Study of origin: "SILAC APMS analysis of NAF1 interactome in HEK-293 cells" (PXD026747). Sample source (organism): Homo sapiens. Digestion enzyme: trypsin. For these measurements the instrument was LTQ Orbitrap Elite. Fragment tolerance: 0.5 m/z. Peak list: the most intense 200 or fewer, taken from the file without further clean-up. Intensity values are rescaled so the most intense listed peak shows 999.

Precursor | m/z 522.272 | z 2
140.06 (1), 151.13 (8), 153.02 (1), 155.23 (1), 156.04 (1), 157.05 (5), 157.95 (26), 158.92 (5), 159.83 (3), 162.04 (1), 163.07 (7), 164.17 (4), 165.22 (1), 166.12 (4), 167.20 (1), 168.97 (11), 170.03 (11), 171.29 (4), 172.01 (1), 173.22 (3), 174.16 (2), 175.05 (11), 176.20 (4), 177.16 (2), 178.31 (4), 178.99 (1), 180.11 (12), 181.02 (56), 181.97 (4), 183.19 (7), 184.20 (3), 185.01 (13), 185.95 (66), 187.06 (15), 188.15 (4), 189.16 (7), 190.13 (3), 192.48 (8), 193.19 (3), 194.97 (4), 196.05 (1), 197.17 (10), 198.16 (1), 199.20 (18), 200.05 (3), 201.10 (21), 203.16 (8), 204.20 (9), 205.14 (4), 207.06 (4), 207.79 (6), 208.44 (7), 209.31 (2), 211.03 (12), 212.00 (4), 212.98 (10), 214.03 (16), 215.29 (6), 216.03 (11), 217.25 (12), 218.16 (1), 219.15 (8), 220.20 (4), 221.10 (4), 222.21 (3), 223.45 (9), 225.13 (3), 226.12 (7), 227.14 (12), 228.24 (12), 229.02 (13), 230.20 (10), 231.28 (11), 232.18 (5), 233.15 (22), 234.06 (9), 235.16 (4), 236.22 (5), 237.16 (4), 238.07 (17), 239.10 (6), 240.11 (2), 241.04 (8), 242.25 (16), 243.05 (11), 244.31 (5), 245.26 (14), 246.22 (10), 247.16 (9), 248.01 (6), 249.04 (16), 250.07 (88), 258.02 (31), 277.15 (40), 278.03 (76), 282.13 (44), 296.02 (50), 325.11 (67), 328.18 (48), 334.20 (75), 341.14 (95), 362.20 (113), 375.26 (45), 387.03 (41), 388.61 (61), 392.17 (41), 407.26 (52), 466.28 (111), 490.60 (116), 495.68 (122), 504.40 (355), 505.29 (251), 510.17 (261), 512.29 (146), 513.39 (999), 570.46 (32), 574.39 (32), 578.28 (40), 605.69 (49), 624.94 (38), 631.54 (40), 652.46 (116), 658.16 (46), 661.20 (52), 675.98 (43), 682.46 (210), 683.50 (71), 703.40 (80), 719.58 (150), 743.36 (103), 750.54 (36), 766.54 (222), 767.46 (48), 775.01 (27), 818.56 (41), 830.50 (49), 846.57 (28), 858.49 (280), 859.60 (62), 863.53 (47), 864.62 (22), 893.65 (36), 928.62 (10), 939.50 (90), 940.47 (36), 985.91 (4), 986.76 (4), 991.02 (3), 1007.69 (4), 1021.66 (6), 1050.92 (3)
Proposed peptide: NYNWAITR[Label:13C(6)]
Confidence: 0.95
Molecular formula: C41[13C]6H68N14O13
Intensity explained: 31%
Cleavages seen: 5 of 7
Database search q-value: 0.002
Protein match: Small ribosomal subunit protein mS26 (MRPS26, Q9BYN8)
Organism: Homo sapiens
Neutral mass: 1042.529 Da
Explained peaks:
| m/z | ion |
|---|---|
| 181.02 | y1 |
| 282.13 | y2 |
| 466.28 | y4 |
| 652.46 | y5 |
| 766.54 | y6 |
| 278.03 | b2 |
| 392.17 | b3 |
| 578.28 | b4 |
| 863.53 | b7 |
| 250.07 | a2 |
| 513.39 | precursor-H2O 2+ |
| 767.46 | y6 iso1 |
| 864.62 | b7 iso1 |